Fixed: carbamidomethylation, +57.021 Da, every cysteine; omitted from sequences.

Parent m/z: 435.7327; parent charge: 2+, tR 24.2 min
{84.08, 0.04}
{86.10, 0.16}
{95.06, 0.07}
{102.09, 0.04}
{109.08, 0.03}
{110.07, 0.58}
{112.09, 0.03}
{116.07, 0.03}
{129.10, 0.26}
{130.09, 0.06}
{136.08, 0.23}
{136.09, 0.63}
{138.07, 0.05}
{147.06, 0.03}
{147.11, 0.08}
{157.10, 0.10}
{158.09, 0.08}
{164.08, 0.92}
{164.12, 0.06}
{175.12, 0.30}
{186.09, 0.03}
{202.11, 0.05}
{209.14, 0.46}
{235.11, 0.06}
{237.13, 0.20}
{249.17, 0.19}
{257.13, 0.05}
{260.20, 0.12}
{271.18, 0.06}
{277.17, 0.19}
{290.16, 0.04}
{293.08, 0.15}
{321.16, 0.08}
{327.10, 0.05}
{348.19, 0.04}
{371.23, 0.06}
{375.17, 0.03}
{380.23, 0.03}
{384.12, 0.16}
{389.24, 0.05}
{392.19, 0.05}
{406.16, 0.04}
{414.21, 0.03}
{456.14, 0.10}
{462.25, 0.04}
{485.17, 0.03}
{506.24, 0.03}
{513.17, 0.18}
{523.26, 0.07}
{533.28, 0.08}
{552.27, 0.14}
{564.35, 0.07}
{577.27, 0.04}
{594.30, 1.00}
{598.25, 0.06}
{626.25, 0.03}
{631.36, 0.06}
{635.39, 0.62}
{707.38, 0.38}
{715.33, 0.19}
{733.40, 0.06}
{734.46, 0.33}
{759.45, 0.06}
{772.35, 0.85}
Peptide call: (+26.02)-HIANAYR, 0.85
Modifications: an acetaldehyde adduct on the N-terminus; Precursor error: +0.1 ppm; Bonds covered: 6 of 6; Residues whose order the peaks leave open: none
Explained peaks:
ion	m/z
imm(L/I)	86.10
imm(H)	110.07
imm(R-NH3)	112.09
imm(Y)	136.08
a1	136.09
y1-NH3	158.09
b1	164.08
y1	175.12
internal AN	186.09
internal AY	235.11
a2	249.17
internal ANA	257.13
b2	277.17
y2-NH3	321.16
y3-NH3	392.19
b4	462.25
y4-NH3	506.24
y4	523.26
b5	533.28
y5-NH3	577.27
y5	594.30
y6	707.38

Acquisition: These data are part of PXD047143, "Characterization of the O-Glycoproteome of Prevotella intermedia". Organism of origin: Prevotella intermedia ATCC 25611 = DSM 20706. Protease for the digest: trypsin. The instrument in this experiment was Orbitrap Fusion Lumos.